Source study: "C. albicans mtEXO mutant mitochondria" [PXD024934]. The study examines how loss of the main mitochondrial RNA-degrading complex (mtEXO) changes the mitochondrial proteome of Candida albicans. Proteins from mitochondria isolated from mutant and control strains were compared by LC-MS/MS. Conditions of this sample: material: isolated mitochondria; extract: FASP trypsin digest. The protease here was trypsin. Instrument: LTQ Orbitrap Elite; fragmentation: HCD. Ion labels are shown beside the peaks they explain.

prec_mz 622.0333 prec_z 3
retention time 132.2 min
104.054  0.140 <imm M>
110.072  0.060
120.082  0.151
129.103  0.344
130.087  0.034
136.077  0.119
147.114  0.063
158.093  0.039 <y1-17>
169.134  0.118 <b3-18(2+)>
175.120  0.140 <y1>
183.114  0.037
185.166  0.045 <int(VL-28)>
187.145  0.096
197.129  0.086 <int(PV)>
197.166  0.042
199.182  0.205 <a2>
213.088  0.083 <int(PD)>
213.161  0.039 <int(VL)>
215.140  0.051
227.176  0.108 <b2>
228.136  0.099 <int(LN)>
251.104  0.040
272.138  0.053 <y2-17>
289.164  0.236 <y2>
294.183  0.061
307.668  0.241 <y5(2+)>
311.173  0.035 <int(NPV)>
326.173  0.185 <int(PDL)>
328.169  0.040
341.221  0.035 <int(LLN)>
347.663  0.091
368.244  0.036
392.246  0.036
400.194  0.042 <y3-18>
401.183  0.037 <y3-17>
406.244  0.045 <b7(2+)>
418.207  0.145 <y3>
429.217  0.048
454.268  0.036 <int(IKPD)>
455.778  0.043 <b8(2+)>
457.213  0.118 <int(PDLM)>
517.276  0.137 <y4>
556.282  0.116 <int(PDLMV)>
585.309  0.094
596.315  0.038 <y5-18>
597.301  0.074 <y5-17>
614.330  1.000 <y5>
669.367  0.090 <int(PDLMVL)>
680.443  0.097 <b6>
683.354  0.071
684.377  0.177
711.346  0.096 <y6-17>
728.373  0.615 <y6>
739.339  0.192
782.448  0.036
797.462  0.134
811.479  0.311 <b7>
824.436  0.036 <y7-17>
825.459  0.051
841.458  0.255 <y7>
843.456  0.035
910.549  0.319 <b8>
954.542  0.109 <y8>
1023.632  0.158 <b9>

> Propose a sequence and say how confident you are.
1) IIKPDLMVLLNPVENR (secure)

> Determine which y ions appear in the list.
y1, y2, y3, y4, y5, y6, y7 and y8.

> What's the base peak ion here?
Ion: y5. m/z: 614.330. Corresponds to the last 5 residues (PVENR), charge 1+.